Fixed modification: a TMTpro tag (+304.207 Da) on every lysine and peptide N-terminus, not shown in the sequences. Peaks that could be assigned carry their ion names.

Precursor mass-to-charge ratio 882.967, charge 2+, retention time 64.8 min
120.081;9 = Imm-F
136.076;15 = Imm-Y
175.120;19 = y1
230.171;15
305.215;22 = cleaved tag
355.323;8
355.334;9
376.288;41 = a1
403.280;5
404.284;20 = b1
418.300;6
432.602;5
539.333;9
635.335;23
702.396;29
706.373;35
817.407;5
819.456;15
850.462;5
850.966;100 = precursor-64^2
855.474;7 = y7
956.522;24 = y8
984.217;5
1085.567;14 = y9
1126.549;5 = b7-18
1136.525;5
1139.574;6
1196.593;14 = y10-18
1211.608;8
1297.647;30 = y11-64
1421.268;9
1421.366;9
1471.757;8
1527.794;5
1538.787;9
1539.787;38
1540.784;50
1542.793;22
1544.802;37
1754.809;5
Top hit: VM[Oxidation]EETFSYLLGR (high, 90%)
Modifications: oxidation on M2
Molecular formula: C73[13C]7H126N16[15N]2O24S
Matched intensity: 45%
Backbone bonds with an ion: 5 of 11
Organism: Mus musculus
Neutral mass: 1763.919 Da
Order taken from the database: M2-E3, F6-G11

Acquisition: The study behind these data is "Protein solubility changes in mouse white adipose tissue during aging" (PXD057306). Sample organism: Mus musculus. Conditions of this sample: run type: fraction series; material: white adipose tissue; fraction: basic pH reverse phase fraction 40. Digested with trypsin. Note that the data were acquired on Q Exactive HF with HCD fragmentation.